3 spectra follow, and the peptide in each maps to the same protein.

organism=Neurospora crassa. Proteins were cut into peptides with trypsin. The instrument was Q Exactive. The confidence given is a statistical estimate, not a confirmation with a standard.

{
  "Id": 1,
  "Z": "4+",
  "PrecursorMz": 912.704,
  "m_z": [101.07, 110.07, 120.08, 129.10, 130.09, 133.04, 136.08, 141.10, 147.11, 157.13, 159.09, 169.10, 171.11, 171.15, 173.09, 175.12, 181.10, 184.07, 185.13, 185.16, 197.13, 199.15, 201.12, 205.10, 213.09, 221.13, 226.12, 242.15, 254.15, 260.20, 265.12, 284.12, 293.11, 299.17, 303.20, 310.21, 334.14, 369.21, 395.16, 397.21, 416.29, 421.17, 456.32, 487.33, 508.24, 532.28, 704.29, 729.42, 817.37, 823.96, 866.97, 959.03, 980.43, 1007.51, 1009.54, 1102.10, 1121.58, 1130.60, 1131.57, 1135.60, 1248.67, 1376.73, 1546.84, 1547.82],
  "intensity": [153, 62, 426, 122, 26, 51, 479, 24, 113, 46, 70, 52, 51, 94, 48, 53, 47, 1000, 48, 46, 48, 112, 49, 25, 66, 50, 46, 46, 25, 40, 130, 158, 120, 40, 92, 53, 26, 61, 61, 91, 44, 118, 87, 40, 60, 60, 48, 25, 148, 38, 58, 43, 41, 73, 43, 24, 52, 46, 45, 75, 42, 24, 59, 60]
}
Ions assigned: immonium Q = 101.07; immonium F = 120.08; y1-H2O = 129.10; y1-NH3 = 130.09; immonium C(cam) = 133.04; immonium Y = 136.08; y1 = 147.11; internal ALG = 242.15; a2 = 265.12; internal PDA = 284.12; b2 = 293.11; internal GIQ = 299.17; y3 = 303.20; internal PDAI = 397.21; y4 = 416.29; b3 = 421.17; y5 = 487.33; b6 = 704.29; b7 = 817.37; y16++ = 866.97; y18++ = 959.03; b8 = 980.43; y9 = 1007.51; y21++ = 1102.10; y22++ = 1130.60; y10 = 1135.60; y11 = 1248.67; y12 = 1376.73; y14 = 1546.84
Candidates, best first:
- YEQPDAIYC[+57.0215]TFGGQTALSVGIQLKDEFEALGVK | 99%

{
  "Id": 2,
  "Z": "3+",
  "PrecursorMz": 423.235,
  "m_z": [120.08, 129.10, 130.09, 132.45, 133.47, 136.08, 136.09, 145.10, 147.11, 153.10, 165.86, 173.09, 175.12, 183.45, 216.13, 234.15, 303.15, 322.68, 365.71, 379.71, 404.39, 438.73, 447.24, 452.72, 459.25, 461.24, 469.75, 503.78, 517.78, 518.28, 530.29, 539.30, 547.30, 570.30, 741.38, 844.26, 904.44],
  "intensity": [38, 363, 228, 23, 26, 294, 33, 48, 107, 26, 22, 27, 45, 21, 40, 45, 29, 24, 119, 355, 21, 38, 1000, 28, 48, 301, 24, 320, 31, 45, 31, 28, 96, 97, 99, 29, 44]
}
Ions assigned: y1-H2O = 129.10; y1-NH3 = 130.09; immonium Y = 136.08; y1 = 147.11; y2-H2O = 216.13; y2 = 234.15; b2-NH3 = 303.15; b5++ = 322.68; b6++ = 379.71; b7-NH3++ = 452.72; b3-NH3 = 459.25; b7++ = 461.24; b8++ = 517.78; b6-NH3 = 741.38; b7-NH3 = 904.44
Candidates, best first:
- YRRPANYISK | 99%

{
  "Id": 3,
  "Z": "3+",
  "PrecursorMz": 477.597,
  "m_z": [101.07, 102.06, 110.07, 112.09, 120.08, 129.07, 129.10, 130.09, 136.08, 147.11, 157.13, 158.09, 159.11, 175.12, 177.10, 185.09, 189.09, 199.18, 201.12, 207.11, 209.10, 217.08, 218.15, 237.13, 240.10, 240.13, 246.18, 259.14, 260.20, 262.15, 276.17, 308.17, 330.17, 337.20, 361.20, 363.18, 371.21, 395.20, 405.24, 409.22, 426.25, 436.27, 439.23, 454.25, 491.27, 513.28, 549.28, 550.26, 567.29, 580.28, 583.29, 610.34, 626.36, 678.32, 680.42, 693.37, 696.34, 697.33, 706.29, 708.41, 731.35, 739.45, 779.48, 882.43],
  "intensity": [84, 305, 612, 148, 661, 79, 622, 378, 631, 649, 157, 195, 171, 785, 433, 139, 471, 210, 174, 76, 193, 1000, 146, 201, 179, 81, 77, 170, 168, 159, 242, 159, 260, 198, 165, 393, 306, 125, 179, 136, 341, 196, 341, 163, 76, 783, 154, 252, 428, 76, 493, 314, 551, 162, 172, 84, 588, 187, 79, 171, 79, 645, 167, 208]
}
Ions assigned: immonium Q = 101.07; immonium E = 102.06; immonium H = 110.07; immonium R-NH3 = 112.09; immonium Y = 136.08; y1-NH3 = 158.09; y1 = 175.12; y2-NH3 = 259.14; y2 = 276.17; internal AHV = 308.17; b3 = 337.20; b4 = 436.27; y3 = 439.23; y4-H2O = 549.28; y4-NH3 = 550.26; y4 = 567.29; y5-H2O = 678.32; y5 = 696.34; y7 = 882.43
Candidates, best first:
- KAHVLSVEQYTR | 99%

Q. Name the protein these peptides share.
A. Multifunctional protein pyr-3 (pyr-3, Q7S8A6).